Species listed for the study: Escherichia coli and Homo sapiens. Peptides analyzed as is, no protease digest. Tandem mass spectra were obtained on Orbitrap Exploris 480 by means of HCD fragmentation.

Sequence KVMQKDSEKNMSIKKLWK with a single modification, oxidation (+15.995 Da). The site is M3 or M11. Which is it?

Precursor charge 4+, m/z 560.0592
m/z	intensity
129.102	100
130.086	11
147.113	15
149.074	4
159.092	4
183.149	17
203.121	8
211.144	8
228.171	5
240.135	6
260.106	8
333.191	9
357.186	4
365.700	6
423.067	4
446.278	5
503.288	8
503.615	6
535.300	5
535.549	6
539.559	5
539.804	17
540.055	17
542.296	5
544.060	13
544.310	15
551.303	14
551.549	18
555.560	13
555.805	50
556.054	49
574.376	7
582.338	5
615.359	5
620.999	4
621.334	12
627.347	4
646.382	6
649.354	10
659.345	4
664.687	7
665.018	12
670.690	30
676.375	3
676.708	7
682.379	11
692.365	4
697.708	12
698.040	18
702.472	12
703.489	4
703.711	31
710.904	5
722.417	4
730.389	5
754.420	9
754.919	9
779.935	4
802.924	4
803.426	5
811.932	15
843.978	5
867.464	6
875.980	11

Checked against y12(2+) at 754.420, y13(2+) at 811.932 and y14(2+) at 875.980: M11 fits, no fit for M3. The site turns out to be M11: KVMQKDSEKNM(+15.99)SIKKLWK.

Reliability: very high
Identified fragments: 129.102 [y1-18] | 130.086 [y1-17] | 147.113 [y1] | 159.092 [imm W] | 211.144 [b2-17] | 228.171 [b2] | 260.106 [int MQ] | 333.191 [y2] | 357.186 [b6-17(2+)] | 365.700 [b6(2+)] | 446.278 [y3] | 503.288 [y12(3+)] | 544.060 [precursor-64(4+)] | 544.310 [precursor-64(4+) isotope] | 555.560 [precursor-18(4+)] | 555.805 [precursor-17(4+)] | 556.054 [precursor-17(4+) isotope] | 574.376 [y4] | 582.338 [y9(2+)] | 615.359 [b5] | 646.382 [y10(2+)] | 670.690 [y16(3+)] | 697.708 [b17(3+)] | 698.040 [b17(3+) isotope] | 702.472 [y5] | 703.711 [y17(3+)] | 710.904 [y11(2+)] | 722.417 [y12-64(2+)] | 730.389 [b6] | 754.420 [y12(2+)] | 754.919 [y12(2+) isotope] | 779.935 [y13-64(2+)] | 802.924 [y13-18(2+)] | 803.426 [y13-17(2+)] | 811.932 [y13(2+)] | 843.978 [y14-64(2+)] | 867.464 [y14-17(2+)] | 875.980 [y14(2+)]